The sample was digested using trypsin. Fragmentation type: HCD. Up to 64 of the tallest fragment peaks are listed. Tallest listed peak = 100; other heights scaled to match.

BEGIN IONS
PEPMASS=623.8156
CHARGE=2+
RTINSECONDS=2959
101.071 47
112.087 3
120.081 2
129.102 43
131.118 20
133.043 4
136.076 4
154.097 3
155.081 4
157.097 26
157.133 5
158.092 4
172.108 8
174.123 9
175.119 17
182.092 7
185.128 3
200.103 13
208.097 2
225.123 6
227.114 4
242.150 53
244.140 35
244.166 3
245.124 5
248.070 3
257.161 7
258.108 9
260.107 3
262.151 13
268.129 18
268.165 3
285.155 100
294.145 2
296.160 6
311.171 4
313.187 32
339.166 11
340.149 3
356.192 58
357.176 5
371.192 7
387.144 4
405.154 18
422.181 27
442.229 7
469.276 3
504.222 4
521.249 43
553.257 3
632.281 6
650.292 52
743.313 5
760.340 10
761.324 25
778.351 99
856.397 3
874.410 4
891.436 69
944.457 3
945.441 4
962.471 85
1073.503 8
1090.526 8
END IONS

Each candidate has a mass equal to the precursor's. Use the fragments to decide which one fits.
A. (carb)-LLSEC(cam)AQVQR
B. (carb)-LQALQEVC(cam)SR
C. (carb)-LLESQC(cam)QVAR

B fits best. The number of matched b and y ions is 4 for A, 13 for B and 3 for C.

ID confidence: very strong
Annotated peaks:
175.119 y(1)
262.151 y(2)
422.181 y(3)
521.249 y(4)
650.292 y(5)
778.351 y(6)
891.436 y(7)
962.471 y(8)
1090.526 y(9)
157.097 b(1)
285.155 b(2)
356.192 b(3)
469.276 b(4)
158.092 y(1)-NH3
244.140 y(2)-H2O
245.124 y(2)-NH3
405.154 y(3)-NH3
504.222 y(4)-NH3
632.281 y(5)-H2O
760.340 y(6)-H2O
761.324 y(6)-NH3
874.410 y(7)-NH3
944.457 y(8)-H2O
945.441 y(8)-NH3
1073.503 y(9)-NH3
268.129 b(2)-NH3
339.166 b(3)-NH3
129.102 a(1)
257.161 a(2)
157.133 int(AL-CO)
172.108 int(QA-CO)
185.128 int(AL)
200.103 int(QA)
242.150 int(LQ)
248.070 int(C(cam)S)
258.108 int(QE)
260.107 int(VC(cam))
313.187 int(QAL)
357.176 int(QEV)
371.192 int(LQE)
442.229 int(ALQE)
101.071 immonium Q
112.087 immonium R-NH3
133.043 immonium C(cam)